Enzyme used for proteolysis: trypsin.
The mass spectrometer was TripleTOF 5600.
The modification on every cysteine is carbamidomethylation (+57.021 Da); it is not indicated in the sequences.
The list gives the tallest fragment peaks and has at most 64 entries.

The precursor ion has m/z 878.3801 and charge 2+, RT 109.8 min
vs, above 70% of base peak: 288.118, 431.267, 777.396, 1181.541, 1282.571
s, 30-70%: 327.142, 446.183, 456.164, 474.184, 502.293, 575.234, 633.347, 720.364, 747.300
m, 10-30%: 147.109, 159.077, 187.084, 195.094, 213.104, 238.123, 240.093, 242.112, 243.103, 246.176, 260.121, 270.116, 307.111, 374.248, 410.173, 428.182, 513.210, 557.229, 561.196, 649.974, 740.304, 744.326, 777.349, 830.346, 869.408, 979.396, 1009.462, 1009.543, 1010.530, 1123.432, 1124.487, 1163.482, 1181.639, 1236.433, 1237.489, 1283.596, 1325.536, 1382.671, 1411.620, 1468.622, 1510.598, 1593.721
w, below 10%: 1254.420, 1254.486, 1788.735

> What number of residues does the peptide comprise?
Peptide length = 18 residues.

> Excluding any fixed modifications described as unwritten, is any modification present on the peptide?
Yes. Reportable: deamidation on Q5.

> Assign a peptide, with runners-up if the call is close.
#1 DATGQ[Deamidated]TGDMTGSMAGQVK (confidence 98%)

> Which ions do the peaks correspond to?
159.077 -> a2+, 260.121 -> a3+, 288.118 -> b3+, 431.267 -> y4+, 456.164 -> b5-H2O+, 474.184 -> b5+, 502.293 -> y5+, 557.229 -> b6-H2O+, 575.234 -> b6+, 633.347 -> y6+, 720.364 -> y7+, 777.396 -> y8+, 1009.462 -> y10+, 1123.432 -> b12+, 1124.487 -> y11+, 1181.541 -> y12+, 1236.433 -> b13-H2O+, 1254.486 -> b13+, 1282.571 -> y13+, 1411.620 -> y14+, 1468.622 -> y15+, 1510.598 -> b16+